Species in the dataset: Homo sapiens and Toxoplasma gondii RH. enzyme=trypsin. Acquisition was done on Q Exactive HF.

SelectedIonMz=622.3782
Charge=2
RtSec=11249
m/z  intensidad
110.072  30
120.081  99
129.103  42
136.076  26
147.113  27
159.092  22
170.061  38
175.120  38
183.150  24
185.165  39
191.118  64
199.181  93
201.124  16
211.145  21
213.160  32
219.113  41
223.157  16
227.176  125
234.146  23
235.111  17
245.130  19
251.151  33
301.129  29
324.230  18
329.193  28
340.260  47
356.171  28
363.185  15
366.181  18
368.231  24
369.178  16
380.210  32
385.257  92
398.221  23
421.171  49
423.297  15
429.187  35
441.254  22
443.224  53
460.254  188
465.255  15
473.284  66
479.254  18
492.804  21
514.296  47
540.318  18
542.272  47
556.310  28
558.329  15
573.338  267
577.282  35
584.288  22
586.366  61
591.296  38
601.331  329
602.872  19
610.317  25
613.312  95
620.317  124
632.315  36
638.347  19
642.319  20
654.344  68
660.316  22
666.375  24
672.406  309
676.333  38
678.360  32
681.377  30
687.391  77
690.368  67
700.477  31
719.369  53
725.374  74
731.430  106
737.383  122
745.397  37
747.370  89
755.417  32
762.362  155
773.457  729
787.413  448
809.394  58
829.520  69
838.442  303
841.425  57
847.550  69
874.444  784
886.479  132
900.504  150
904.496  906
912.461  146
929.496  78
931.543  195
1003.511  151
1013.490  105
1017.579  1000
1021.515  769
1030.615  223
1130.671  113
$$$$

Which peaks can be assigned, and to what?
{"175.12": "y(1) +R", "460.25": "y(4) +PTS", "573.34": "y(5) +L", "672.41": "y(6) +V", "773.46": "y(7) +T", "904.50": "y(8) +M", "1017.58": "y(9) +L", "1130.67": "y(10) +L", "227.18": "b(2) +IL", "340.26": "b(3) +L", "443.22": "y(4)-NH3", "556.31": "y(5)-NH3", "886.48": "y(8)-H2O", "199.18": "a(2)"}

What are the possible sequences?
ILLMTVLPTSR [99%]

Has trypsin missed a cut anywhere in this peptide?
No, none.

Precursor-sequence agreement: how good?
Theoretical m/z 622.3758; mass error +3.9 ppm.

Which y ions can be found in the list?
y1, y4, y5, y6, y7, y8, y9 and y10.